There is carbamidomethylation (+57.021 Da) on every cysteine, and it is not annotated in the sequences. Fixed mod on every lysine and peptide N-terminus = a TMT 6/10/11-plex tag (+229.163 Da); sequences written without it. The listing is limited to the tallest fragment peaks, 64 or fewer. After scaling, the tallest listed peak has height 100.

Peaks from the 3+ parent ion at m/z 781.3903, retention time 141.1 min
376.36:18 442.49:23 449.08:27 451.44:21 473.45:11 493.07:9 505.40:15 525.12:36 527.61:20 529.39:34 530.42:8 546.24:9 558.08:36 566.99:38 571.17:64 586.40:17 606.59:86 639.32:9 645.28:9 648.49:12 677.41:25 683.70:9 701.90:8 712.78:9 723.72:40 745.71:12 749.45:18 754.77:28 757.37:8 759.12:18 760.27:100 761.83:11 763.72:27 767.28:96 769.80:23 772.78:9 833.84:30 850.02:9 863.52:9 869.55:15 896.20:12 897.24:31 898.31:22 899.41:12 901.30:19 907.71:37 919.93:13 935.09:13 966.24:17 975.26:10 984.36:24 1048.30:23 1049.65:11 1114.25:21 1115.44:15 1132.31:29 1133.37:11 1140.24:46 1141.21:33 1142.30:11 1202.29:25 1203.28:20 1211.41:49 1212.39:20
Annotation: {"546.24": "y4", "645.28": "y5 +V", "759.12": "y6 +N", "896.20": "y7 +H", "1140.24": "y9 +PF", "571.17": "y9++", "1211.41": "y10 +A", "606.59": "y10++", "907.71": "y16++", "529.39": "b3 +AID", "897.24": "b7", "984.36": "b8 +S", "1202.29": "b10 +FA", "966.24": "b8-H2O", "586.40": "y15+++ or b4", "723.72": "b12++ or y12++", "530.42": "b3 iso1", "898.31": "b7 iso1", "1141.21": "y9 iso1", "1203.28": "b10 iso1", "1212.39": "y10 iso1"}
ID: AIDGPVDSFAPFHNVNCPR [0.99]
Molecular formula: C101[13C]4H157N28[15N]O30S | Monoisotopic mass: 2341.1476 Da | Precursor mass error: +0.6 ppm | Share of listed intensity explained: 41% | Bonds covered: 9 of 18 | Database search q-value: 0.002 | Protein match: Cleavage and polyadenylation specificity factor subunit 1 (CPSF1, Q10570) | Residues: 967-985 | Observed mass: 2341.149 Da | Residues the ladder does not order: A1-D3, G4-D7, P11-F12, N16-R19

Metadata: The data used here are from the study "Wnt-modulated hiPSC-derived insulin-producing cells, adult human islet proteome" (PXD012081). In terms of species, the sample is from Homo sapiens. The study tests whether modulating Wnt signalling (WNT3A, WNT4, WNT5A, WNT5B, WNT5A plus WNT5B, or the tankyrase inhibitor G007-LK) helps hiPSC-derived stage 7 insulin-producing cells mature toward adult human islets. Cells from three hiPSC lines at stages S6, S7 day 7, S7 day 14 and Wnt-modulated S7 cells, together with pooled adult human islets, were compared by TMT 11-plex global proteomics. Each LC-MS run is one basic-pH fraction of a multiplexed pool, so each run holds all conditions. Recorded for this sample: run type: fraction series; material: hiPSC-derived pancreatic endocrine cells and adult pancreatic islets (mixed in TMT pool); extract: basic pH reversed-phase peptide fraction. Digested with trypsin. Fragment spectra were generated by CID and measured on Orbitrap Fusion. The fragment scans are low resolution (about ±0.5 m/z).